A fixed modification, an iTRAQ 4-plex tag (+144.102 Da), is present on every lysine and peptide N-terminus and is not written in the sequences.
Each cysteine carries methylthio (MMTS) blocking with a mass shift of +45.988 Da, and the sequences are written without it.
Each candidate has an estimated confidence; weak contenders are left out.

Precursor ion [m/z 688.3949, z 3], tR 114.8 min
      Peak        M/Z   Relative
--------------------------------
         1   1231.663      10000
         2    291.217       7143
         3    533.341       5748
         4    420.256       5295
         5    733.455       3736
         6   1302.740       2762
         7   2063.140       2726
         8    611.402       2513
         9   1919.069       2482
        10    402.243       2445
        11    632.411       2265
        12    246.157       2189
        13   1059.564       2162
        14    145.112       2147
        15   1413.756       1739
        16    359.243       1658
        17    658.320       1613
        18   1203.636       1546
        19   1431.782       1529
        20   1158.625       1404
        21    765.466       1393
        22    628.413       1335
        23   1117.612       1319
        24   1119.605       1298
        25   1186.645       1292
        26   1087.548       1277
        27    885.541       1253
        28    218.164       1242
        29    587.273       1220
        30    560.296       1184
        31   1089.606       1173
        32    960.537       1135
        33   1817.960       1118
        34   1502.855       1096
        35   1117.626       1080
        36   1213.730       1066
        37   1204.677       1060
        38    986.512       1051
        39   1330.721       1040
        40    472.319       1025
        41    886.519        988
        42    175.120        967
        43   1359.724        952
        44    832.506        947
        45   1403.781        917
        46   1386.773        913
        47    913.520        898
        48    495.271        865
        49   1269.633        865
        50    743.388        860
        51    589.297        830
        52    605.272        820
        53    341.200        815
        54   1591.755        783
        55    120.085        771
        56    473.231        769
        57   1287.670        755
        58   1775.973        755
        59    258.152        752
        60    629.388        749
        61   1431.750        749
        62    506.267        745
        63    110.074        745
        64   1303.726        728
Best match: TILRPGMFGNVTVIEK
Match confidence: 0.99
Lower-ranked matches: -
PTMs: only the fixed ones
Formula: C88[13C]6H159N23[15N]2O24S
Theoretical neutral mass: 2062.1853 Da
Precursor error: -10.8 ppm
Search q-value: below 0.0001
Protein's organism: Acidithiobacillus ferrooxidans
Measured neutral mass: 2062.163 Da
Residues whose order the peaks leave open: R4-G9
Identified fragments: 291.217: y1+, 420.256: y2+, 533.341: y3+, 632.411: y4+, 733.455: y5+, 246.157: b1+, 359.243: b2+, 472.319: b3+, 1117.626: b9+, 1231.663: b10+, 1330.721: b11+, 1431.782: b12+, 402.243: y2-H2O+, 611.402: b4-NH3+, 765.466: b6-NH3+, 1413.756: b12-H2O+, 218.164: a1+, 1302.740: a11+, 1403.781: a12+

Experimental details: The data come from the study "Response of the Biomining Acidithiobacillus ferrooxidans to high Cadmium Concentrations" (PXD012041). The sample is from Acidithiobacillus ferrooxidans ATCC 53993. Conditions of this sample: strain: ATCC 53993; material: cells; itraq mix: control (114), adapted to 100 mM CdSO4 (115), 60 min shock in 75 mM CdSO4 (116). Digestion: trypsin. Mass spectrometer used: TripleTOF 5600.